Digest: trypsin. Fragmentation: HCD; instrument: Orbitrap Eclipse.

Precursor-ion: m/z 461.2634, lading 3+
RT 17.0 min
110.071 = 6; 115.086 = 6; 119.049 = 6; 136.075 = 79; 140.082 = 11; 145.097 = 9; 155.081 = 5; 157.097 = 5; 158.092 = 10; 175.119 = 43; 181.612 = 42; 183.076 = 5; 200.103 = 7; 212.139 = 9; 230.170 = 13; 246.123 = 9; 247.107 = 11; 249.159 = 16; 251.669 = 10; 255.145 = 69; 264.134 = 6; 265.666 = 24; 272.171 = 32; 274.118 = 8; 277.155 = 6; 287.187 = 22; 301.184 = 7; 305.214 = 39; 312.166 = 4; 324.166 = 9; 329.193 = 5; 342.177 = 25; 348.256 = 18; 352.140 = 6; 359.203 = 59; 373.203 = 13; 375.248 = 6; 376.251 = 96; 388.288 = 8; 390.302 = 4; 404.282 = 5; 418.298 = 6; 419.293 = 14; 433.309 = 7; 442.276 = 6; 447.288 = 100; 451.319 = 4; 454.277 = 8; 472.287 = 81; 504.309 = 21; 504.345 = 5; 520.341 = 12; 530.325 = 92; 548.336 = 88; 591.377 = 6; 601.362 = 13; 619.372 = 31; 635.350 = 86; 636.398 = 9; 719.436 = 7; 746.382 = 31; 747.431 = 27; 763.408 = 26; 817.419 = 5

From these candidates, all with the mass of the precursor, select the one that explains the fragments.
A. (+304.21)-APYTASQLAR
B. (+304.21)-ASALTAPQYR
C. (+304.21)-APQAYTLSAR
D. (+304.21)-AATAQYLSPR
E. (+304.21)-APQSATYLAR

The answer is D, (+304.21)-AATAQYLSPR.

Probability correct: 0.99
Peak identities:
- immonium Y, 136.075
- y1-NH3, 158.092
- y1, 175.119
- int AQ, 200.103
- int YL-CO, 249.159
- y2-NH3, 255.145
- y2, 272.171
- int YL, 277.155
- intact tag, 305.214
- y3-NH3, 342.177
- a1, 348.256
- y3, 359.203
- y6-H2O 2+, 373.203
- b1, 376.251
- a2, 419.293
- b2, 447.288
- y4-H2O, 454.277
- y4, 472.287
- a3, 520.341
- b3-H2O, 530.325
- b3, 548.336
- a4, 591.377
- b4-H2O, 601.362
- b4, 619.372
- y5, 635.350
- a5, 719.436
- y6-NH3, 746.382
- b5, 747.431
- y6, 763.408
- y7-NH3, 817.419